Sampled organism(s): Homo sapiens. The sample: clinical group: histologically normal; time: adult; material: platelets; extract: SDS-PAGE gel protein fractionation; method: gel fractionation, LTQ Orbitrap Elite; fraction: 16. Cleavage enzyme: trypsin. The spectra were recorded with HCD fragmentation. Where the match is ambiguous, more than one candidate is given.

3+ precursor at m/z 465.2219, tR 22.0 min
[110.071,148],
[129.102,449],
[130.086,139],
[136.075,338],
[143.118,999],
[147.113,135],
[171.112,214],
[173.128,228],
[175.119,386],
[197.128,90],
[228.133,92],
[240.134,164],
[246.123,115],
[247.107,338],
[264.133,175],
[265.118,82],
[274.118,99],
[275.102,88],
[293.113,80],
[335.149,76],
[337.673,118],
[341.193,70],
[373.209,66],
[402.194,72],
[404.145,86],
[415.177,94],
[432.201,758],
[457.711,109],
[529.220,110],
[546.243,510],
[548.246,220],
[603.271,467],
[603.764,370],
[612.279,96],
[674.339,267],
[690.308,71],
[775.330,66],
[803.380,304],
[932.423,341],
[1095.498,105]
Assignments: 175.119: y1 +R; 335.149: y2 +C(cam); 432.201: y3 +P; 546.243: y4 +N; 674.339: y5 +K; 337.673: y5(2+); 803.380: y6 +E; 402.194: y6(2+); 932.423: y7 +E; 548.246: y8(2+) +Y; 612.279: y9(2+) +Q; 171.112: b2 +AV; 415.177: y3-NH3; 529.220: y4-NH3; 457.711: y7-H2O(2+); 603.271: y9-H2O(2+); 603.764: y9-NH3(2+); 143.118: a2; 228.133: internal VQ; 265.118: internal YE-CO; 275.102: internal YE-H2O; 293.113: internal YE; 136.075: Y immonium
Call: AVQYEEKNPC(cam)R (prob. 99%)
Mods: carbamidomethylation on C10
Calculated monoisotopic mass: 1392.6456 Da
Mass error: -1.2 ppm
Intensity explained: 71%
Observed mass: 1392.644 Da